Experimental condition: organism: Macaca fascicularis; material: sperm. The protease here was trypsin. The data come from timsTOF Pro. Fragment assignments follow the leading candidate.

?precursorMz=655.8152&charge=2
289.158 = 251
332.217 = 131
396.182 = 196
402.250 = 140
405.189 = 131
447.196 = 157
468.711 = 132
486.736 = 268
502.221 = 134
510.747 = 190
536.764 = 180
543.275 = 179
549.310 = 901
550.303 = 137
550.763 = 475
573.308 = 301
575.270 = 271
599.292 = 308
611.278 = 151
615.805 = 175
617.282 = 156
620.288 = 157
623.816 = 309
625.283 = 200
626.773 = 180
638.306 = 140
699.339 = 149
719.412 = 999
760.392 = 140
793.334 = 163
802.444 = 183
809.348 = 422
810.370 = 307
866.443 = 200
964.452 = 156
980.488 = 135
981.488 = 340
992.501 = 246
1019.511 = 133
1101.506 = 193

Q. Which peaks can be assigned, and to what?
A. 289.158 -> y2 +NR; 402.250 -> y3 +L; 549.310 -> y4 +F; 719.412 -> y6 +GI; 866.443 -> y7 +M[Oxidation]; 980.488 -> y8 +N; 802.444 -> y7-CH4SO; 575.270 -> y9-NH3(2+); 623.816 -> precursor-CH4SO(2+)

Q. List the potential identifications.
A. GSWNM[Oxidation]GIFLNR (very strong)

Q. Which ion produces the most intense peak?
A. Peak at m/z 719.412, assigned y6: the last 6 residues (GIFLNR), charge 1+.

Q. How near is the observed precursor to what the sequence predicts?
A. The m/z should be 655.8191 in theory, so the error is -6.0 ppm.

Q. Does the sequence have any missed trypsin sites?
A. Zero.

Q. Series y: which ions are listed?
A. y2, y3, y4, y6, y7 and y8.